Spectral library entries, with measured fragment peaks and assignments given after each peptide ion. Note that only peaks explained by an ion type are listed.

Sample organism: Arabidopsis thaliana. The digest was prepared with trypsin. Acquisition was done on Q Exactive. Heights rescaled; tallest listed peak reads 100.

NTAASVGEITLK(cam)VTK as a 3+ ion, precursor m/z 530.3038
347.236 7 y3
373.746 7 y6++
430.285 8 y7++
523.315 25 y9++
532.347 19 y4
572.852 16 y10++
616.364 14 y11++
645.433 24 y5
651.882 13 y12++
712.329 10 b8-H2O
746.482 74 y6
859.562 40 y7
988.608 17 y8
1045.629 100 y9
Assignment confidence: 0.85